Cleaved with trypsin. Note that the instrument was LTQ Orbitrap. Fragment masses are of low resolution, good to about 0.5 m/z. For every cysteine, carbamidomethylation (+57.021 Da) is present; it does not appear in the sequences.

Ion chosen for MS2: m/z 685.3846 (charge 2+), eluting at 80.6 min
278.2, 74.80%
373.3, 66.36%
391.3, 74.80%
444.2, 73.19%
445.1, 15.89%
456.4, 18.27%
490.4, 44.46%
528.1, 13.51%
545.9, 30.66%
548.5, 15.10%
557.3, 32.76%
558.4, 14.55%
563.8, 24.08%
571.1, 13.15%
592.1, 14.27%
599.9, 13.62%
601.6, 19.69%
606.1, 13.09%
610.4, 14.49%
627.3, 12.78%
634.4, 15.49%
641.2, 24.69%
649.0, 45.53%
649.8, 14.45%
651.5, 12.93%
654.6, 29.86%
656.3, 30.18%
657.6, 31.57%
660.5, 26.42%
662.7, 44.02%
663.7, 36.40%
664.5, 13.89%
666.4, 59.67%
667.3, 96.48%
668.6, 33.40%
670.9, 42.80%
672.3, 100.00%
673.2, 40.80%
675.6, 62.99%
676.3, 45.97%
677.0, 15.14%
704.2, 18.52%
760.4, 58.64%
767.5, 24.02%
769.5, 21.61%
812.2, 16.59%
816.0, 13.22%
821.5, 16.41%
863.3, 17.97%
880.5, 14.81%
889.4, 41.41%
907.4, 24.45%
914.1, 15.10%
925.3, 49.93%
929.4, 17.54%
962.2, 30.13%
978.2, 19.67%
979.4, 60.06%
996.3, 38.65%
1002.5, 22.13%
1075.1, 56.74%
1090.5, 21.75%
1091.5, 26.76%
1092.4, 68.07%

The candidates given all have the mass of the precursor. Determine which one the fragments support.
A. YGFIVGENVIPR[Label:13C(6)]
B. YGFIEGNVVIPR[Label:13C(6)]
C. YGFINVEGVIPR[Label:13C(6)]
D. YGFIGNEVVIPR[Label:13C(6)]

B

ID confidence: almost certain, 99%
Identified fragments: 278.2 (y2) | 373.3 (y3-H2O) | 391.3 (y3) | 490.4 (y4) | 610.4 (b5) | 667.3 (b6) | 676.3 (prec-H2O^2) | 760.4 (y7) | 880.5 (b8) | 889.4 (y8) | 979.4 (b9) | 1002.5 (y9)